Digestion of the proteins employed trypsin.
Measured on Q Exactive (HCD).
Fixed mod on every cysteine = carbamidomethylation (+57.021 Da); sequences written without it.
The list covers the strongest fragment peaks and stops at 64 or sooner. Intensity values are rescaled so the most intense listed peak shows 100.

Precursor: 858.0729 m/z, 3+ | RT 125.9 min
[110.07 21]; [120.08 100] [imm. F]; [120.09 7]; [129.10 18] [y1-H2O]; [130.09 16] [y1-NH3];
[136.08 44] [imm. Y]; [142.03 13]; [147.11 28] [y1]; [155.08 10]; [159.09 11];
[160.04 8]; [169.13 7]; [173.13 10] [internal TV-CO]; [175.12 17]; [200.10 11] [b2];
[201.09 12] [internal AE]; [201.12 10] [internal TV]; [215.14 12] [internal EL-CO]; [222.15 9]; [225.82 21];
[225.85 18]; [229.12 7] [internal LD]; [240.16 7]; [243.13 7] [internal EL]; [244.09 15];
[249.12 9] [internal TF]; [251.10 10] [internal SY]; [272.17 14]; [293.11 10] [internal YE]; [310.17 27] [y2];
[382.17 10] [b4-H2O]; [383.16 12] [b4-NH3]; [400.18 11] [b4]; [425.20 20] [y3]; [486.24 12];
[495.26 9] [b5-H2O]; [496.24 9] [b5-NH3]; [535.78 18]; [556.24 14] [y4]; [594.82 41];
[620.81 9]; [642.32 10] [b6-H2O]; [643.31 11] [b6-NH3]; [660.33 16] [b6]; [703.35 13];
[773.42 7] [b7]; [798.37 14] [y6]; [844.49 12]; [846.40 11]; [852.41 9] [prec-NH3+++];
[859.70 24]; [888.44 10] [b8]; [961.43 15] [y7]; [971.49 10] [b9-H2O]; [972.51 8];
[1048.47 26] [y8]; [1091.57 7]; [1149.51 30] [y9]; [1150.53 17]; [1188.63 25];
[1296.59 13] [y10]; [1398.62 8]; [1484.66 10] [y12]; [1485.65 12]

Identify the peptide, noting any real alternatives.
QAAELFLDTVSTFTSYELMDYK, 99%